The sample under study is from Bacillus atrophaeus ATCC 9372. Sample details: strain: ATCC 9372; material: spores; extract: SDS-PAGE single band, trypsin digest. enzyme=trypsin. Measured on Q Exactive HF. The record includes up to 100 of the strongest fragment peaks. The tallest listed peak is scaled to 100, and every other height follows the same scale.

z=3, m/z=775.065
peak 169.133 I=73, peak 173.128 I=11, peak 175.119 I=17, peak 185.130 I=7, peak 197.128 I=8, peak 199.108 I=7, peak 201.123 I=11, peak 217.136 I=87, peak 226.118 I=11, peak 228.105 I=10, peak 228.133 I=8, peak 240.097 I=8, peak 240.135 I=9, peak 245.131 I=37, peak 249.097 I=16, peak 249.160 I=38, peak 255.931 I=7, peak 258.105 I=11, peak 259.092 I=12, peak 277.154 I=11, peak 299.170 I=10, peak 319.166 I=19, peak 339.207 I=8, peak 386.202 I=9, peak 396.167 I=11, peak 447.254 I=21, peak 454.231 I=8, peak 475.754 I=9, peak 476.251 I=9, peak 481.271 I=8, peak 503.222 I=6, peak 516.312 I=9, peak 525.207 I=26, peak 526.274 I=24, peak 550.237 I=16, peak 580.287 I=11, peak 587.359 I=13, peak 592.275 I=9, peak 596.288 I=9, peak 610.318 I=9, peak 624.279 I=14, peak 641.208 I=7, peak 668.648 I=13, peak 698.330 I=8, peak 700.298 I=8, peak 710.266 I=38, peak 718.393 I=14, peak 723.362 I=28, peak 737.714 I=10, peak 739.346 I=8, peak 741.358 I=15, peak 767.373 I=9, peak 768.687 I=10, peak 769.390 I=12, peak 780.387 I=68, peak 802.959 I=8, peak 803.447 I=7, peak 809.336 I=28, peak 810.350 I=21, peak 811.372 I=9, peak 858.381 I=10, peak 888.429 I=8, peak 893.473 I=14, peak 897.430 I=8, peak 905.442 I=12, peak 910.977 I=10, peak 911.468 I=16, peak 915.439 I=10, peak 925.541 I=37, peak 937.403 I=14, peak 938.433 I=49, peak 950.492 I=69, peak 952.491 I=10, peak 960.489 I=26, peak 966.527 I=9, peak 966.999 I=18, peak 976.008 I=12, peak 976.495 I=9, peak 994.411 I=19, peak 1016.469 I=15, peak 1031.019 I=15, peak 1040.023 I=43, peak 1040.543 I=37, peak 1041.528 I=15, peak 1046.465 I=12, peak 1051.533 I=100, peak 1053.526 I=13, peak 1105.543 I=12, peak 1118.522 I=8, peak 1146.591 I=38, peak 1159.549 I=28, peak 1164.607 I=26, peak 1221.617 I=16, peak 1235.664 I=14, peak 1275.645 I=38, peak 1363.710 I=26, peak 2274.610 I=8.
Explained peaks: y3 +GDK (319.166) | y4 +K (447.254) | y6 +FE (723.362) | y7 +G (780.387) | y8 +L (893.473) | y9 +G (950.492) | y9++ (475.754) | y10 +T (1051.533) | y10++ (526.274) | y11 +L (1164.607) | y12 +A (1235.664) | y14 +GA (1363.710) | y16++ +KI (802.959) | y18++ +TD (910.977) | y20++ +EE (1040.023) | y21++ +M (1105.543) | b2 +LM (245.131) | b4 +EE (503.222) | b8 (960.489) | b11 +GAA (1159.549) | b11++ (580.287) | y19-H2O++ (966.527) | y19-NH3++ (966.999) | y20-H2O++ (1031.019) | a2 (217.136) | p-NH3+++ (769.390) | internal-AL (185.130) | internal-GLG (228.133) | internal-EE (259.092) | y9++ 13C (476.251)
Best candidate: LMEETDKIGAALTGLGFEKGDK
Assignment confidence: secure
Formula: C101H167N25O35S | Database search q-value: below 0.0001 | Taxon: Bacillus atrophaeus | Measured neutral mass: 2322.173 Da | Stretches of unproven order: T5-D6, K7-I8, G9-A10, F17-E18, G20-K22